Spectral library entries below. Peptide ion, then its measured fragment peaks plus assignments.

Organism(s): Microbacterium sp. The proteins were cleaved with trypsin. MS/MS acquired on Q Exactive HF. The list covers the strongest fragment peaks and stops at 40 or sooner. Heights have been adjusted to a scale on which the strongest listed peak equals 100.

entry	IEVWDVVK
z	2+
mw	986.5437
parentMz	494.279
m/z 70.07: 31.7
m/z 72.08: 40.9 "Imm-V"
m/z 74.06: 2.3
m/z 84.04: 8.3 "Imm-E-H2O"
m/z 84.08: 8.3 "Imm-K-NH3"
m/z 86.10: 100.0 "Imm-L/I"
m/z 88.04: 2.5 "Imm-D"
m/z 101.07: 2.7
m/z 112.09: 2.8
m/z 117.33: 2.4
m/z 120.08: 37.4
m/z 129.10: 10.0 "y(1)-H2O"
m/z 136.08: 3.8
m/z 147.11: 8.2 "y(1)"
m/z 158.09: 3.0
m/z 175.12: 10.1
m/z 215.14: 21.4 "a(2)"
m/z 243.13: 19.3 "b(2)"
m/z 246.18: 2.9 "y(2)"
m/z 301.19: 8.6
m/z 302.11: 2.7 "internal WD"
m/z 317.19: 3.3
m/z 345.25: 2.4 "y(3)"
m/z 401.18: 4.6 "internal VWD"
m/z 445.25: 2.9
m/z 500.25: 3.8 "internal VWDV"
m/z 646.36: 3.0 "y(5)"
m/z 745.43: 12.0 "y(6)"
m/z 874.48: 3.2 "y(7)"
//
ID confidence: 0.99

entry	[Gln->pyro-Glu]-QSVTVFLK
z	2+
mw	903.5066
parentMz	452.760
m/z 70.07: 32.5
m/z 72.08: 100.0 "Imm-V"
m/z 86.10: 77.1 "Imm-L/I"
m/z 120.08: 13.0 "Imm-F"
m/z 130.09: 12.7 "y(1)-NH3"
m/z 147.11: 16.4 "y(1)"
m/z 173.13: 10.0
m/z 175.12: 19.0
m/z 381.18: 14.0 "b(4)-H2O"
m/z 407.27: 15.0 "y(3)"
m/z 506.33: 13.4 "y(4)"
m/z 607.38: 17.6 "y(5)"
//
ID confidence: 0.99